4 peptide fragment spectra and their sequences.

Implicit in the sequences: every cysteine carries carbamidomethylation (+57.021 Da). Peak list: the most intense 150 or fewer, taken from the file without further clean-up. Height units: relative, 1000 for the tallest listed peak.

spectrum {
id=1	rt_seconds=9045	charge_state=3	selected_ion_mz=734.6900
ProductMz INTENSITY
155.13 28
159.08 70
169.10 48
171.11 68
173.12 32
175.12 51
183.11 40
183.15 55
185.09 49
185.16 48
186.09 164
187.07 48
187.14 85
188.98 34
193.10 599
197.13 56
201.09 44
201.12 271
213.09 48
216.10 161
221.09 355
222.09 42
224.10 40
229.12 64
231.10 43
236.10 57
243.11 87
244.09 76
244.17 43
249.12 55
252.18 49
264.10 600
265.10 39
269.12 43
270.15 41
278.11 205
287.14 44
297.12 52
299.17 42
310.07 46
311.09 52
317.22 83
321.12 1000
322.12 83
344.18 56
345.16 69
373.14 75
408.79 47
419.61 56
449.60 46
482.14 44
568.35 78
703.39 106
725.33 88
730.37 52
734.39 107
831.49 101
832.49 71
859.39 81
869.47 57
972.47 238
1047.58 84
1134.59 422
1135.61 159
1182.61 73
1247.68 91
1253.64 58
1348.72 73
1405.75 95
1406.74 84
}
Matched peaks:
* 186.09 = int. GAG
* 236.10 = a2
* 243.11 = int. GQG
* 264.10 = b2
* 278.11 = int. GYG
* 287.14 = int. GAGT
* 317.22 = y3
* 321.12 = b3
* 322.12 = b3 isotope
* 703.39 = y7
* 730.37 = y15-NH3++
* 831.49 = y8
* 832.49 = y8 isotope
* 1047.58 = y10
* 1134.59 = y11
* 1247.68 = y12
* 1348.72 = y13
* 1405.75 = y14
Peptide candidates:
- (+43.01)-GYGYGQGAGTLSTDKGESLGIK (probable, 90%)
Mods: carbamylation on the N-terminus
Formula: C94H148N26O35
Matched intensity: 44%
Source protein: Cysteine and glycine-rich protein 1 (CSRP1, P21291)

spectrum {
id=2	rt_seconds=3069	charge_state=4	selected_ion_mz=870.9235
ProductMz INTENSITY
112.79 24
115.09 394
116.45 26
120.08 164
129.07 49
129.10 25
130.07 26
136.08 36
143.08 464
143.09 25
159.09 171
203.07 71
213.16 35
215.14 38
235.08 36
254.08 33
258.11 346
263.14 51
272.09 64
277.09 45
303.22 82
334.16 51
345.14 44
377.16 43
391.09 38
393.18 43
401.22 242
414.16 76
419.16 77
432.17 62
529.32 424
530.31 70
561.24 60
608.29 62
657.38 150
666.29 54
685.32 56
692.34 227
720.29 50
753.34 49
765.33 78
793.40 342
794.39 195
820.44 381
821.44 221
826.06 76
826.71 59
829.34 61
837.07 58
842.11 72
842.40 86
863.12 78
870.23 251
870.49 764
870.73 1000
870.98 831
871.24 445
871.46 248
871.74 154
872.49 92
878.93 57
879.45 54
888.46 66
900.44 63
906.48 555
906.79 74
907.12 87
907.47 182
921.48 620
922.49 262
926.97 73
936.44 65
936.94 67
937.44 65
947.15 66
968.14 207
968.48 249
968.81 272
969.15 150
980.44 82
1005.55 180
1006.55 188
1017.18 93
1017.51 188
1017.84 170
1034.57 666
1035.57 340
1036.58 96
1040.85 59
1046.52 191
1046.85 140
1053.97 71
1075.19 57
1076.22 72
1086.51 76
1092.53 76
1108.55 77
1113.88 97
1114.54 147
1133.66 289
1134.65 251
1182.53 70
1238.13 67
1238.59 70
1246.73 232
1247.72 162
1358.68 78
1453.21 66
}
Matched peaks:
* 115.09 = a2
* 120.08 = Imm-F
* 129.10 = y1-H2O
* 136.08 = Imm-Y
* 143.08 = b2
* 159.09 = Imm-W
* 203.07 = int. DS
* 213.16 = int. LV
* 215.14 = int. LT
* 235.08 = int. SM(+15.99)
* 258.11 = b3
* 277.09 = int. M(+15.99)E
* 303.22 = y2
* 334.16 = int. FW
* 345.14 = b4
* 393.18 = int. TYQ
* 414.16 = b5-H2O
* 432.17 = b5
* 529.32 = y4
* 561.24 = b6-H2O
* 657.38 = y5
* 765.33 = b7
* 820.44 = y6
* 821.44 = y6 isotope
* 921.48 = y7
* 922.49 = y7 isotope
* 926.97 = y15++
* 968.14 = y24+++
* 968.48 = y24+++ isotope
* 968.81 = y24+++ 2nd isotope
* 969.15 = y24+++ 3rd isotope
* 1017.18 = y25+++
* 1017.51 = y25+++ isotope
* 1017.84 = y25+++ 2nd isotope
* 1034.57 = y8
* 1035.57 = y8 isotope
* 1036.58 = y8 2nd isotope
* 1075.19 = y27+++
* 1246.73 = y10
* 1358.68 = y23++
Peptide candidates:
- AADSSFWEIADHGQIDSM(+15.99)EQLVLTYQPERK (probable, 90%)
Mods: oxidation on M18
Formula: C152H230N40O52S
Matched intensity: 42%
Source protein: T-cell leukemia/lymphoma protein 1B (TCL1B, O95988)

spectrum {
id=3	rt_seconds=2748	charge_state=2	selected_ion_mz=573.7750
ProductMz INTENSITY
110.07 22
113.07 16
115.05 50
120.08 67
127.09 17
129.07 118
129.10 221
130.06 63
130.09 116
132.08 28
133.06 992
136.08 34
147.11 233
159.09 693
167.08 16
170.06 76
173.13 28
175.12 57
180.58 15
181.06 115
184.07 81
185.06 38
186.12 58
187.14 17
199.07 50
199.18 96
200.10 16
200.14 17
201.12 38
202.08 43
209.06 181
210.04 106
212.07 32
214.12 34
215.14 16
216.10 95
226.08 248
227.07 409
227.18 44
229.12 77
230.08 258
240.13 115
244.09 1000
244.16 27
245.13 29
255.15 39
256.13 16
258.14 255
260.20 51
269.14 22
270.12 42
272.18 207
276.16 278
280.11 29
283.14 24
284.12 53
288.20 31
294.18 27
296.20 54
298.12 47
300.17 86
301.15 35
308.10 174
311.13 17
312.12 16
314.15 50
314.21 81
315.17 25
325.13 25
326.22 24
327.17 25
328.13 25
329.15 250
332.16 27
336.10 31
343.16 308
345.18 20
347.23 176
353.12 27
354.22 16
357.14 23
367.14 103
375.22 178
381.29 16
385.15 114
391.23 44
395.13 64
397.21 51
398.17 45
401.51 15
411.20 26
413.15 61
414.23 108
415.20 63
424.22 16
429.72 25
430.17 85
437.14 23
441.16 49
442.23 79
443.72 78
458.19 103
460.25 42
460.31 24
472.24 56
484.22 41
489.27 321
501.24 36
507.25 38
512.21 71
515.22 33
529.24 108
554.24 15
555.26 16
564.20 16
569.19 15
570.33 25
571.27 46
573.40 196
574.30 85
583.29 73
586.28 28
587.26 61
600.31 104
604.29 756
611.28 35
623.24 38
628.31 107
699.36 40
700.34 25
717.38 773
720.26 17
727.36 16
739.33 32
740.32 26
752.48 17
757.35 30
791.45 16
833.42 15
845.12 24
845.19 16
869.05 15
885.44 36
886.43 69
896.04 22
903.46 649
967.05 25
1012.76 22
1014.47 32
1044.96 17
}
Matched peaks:
* 129.10 = y1-H2O
* 130.09 = y1-NH3
* 147.11 = y1
* 159.09 = Imm-W
* 186.12 = int. NV-CO
* 201.12 = int. ID-CO
* 202.08 = int. DN-CO
* 214.12 = int. NV
* 216.10 = a2
* 226.08 = b2-H2O
* 227.07 = b2-NH3
* 229.12 = int. ID
* 230.08 = int. DN
* 244.09 = b2
* 258.14 = y2-H2O
* 272.18 = int. WI-CO
* 276.16 = y2
* 300.17 = int. WI
* 329.15 = int. DNV
* 343.16 = int. IDN
* 375.22 = y3
* 413.15 = b3-NH3
* 415.20 = int. WID
* 430.17 = b3
* 442.23 = int. IDNV
* 443.72 = y7-NH3++
* 458.19 = int. DNVE
* 472.24 = y4-NH3
* 489.27 = y4
* 507.25 = y8-H2O++
* 529.24 = int. WIDN
* 586.28 = y5-H2O
* 587.26 = y5-NH3
* 604.29 = y5
* 699.36 = y6-H2O
* 700.34 = y6-NH3
* 717.38 = y6
* 885.44 = y7-H2O
* 886.43 = y7-NH3
* 903.46 = y7
Peptide candidates:
- N(+0.98)QWIDNVEK (probable, 85%)
- NQ(+0.98)WIDNVEK (unlikely, 10%)
Localization is not certain.
Mods: deamidation on N1
Formula: C50H75N13O18
Matched intensity: 59%
Source protein: Vinculin (VCL, P18206)

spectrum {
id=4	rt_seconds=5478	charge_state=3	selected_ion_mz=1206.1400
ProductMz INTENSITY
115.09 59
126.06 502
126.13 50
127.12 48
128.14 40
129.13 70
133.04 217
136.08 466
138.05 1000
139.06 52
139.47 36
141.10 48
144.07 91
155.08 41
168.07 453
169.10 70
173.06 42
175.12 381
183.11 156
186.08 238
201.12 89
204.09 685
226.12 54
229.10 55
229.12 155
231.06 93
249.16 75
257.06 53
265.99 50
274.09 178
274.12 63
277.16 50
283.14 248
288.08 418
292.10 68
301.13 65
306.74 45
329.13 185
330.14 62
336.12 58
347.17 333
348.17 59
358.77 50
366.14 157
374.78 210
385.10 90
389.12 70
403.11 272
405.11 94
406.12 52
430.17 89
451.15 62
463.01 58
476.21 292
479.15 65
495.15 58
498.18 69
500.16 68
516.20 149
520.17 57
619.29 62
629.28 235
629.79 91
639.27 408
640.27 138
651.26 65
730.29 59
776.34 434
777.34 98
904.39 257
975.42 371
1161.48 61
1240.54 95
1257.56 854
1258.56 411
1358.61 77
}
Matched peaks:
* 133.04 = Imm-C(cam)
* 136.08 = Imm-Y
* 175.12 = y1
* 201.12 = a2
* 229.12 = b2
* 283.14 = int. PGQ
* 288.08 = int. DDG
* 329.13 = int. CPA
* 330.14 = y3-NH3
* 336.12 = int. GDY
* 347.17 = y3
* 389.12 = int. NNC
* 403.11 = int. DDGD
* 405.11 = int. CED
* 430.17 = int. HYE
* 476.21 = y4
* 498.18 = b5-H2O
* 516.20 = b5
* 619.29 = int. PGQAQH
* 629.28 = y11++
* 639.27 = y5
* 640.27 = y5 isotope
* 776.34 = y6
* 777.34 = y6 isotope
* 904.39 = y7
* 975.42 = y8
* 1240.54 = y11-NH3
* 1257.56 = y11
* 1258.56 = y11 isotope
* 1358.61 = y12
Peptide candidates:
- LDDGDYLCEDGCQNNCPACTPGQAQHYEGDR at M+1 (probable, 85%)
- something else (unlikely, 15%)
Mods: only the fixed ones
Formula: C143H211N45O58S4
Matched intensity: 55%
Source protein: IgGFc-binding protein (FCGBP, Q9Y6R7)

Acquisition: Sample source (organism): Homo sapiens. Digest: trypsin. Tandem mass spectra were obtained by HCD.